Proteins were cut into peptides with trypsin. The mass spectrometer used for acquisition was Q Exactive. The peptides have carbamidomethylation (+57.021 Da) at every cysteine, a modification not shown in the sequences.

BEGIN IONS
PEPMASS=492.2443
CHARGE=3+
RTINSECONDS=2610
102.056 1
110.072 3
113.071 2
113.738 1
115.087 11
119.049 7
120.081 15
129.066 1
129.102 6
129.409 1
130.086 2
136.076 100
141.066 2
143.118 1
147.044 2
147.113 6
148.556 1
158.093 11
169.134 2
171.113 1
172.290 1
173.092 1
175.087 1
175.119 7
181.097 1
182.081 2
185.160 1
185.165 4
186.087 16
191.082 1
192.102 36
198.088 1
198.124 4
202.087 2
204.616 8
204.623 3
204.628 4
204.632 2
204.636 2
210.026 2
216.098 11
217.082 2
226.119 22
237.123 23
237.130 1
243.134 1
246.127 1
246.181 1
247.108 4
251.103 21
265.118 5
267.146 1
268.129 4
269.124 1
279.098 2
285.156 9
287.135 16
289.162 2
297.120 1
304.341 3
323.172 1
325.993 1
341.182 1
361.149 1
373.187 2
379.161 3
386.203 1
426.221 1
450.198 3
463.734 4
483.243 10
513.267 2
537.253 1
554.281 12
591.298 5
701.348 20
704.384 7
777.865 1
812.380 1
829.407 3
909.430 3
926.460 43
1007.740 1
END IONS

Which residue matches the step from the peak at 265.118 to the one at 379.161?
Observed 114.043, residue mass 114.043, matched to asparagine (N).

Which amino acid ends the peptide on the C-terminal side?
Residue: arginine (R).

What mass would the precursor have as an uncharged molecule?
Mass (neutral) 1473.711 Da, computed as (m/z − 1.00728) × 3.

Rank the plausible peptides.
1. YTNAVPQFAGHNR	99%

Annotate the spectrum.
y1: 175.119
y2: 289.162
y3: 426.221
y4: 483.243
y5: 554.281
y6: 701.348
y7: 829.407
y8: 926.460
y8^2+: 463.734
y9^2+: 513.267
b2: 265.118
b3: 379.161
b4: 450.198
y1-NH3: 158.093
y5-NH3: 537.253
y7-NH3: 812.380
y8-NH3: 909.430
b2-H2O: 247.108
b3-H2O: 361.149
a2: 237.123
internal-AG: 129.066
internal-AV-CO: 143.118
internal-AV: 171.113
internal-NA: 186.087
internal-TN-H2O: 198.088
internal-PQ-CO: 198.124
internal-TN: 216.098
internal-PQ: 226.119
internal-TNA-H2O: 269.124
internal-NAV: 285.156
internal-TNA: 287.135
internal-PQF: 373.187
internal-TNAV: 386.203
imm. H: 110.072
imm. F: 120.081
imm. Y: 136.076

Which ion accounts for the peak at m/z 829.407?
Identity of m/z 829.407: y7 - the last 7 residues (QFAGHNR), charge 1+.